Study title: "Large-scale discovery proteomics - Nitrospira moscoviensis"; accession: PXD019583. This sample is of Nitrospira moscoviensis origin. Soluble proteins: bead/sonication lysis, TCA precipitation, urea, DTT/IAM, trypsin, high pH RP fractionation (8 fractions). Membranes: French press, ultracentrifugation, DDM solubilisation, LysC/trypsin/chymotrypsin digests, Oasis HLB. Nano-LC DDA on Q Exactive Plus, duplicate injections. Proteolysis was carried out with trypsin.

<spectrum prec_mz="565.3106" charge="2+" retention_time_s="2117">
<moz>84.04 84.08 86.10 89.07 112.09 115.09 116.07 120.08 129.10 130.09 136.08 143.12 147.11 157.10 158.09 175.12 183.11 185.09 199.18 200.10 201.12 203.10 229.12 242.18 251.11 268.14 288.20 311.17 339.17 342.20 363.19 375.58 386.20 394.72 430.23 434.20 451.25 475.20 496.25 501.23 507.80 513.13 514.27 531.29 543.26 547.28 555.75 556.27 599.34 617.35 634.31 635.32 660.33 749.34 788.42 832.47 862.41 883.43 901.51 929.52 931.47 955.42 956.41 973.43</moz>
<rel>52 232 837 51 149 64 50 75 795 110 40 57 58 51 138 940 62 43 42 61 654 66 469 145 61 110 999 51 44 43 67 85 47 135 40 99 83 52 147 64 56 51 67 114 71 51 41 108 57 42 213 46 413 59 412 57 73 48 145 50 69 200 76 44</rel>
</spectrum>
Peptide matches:
  DLLKEQDLR (prob. 99%)
PTMs: none; Chemical formula: C48H84N14O17; Monoisotopic mass: 1128.6139 Da; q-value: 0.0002; Protein match: Putative RsbT co-antagonist protein rsbRA (NITMOv2_2687, A0A0K2GE18); Protein positions: 35-43; Protein's organism: Nitrospira moscoviensis; Measured neutral mass: 1128.607 Da
Fragment assignments: {"175.12": "y1", "288.20": "y2", "531.29": "y4", "660.33": "y5", "788.42": "y6", "394.72": "y6++", "901.51": "y7", "451.25": "y7++", "507.80": "y8++", "229.12": "b2", "342.20": "b3", "599.34": "b5", "158.09": "y1-NH3", "386.20": "y3-NH3", "201.12": "a2", "242.18": "LK internal", "501.23": "KEQD internal", "84.04": "immonium E-H2O", "84.08": "immonium K-NH3", "86.10": "immonium L/I", "112.09": "immonium R-NH3"}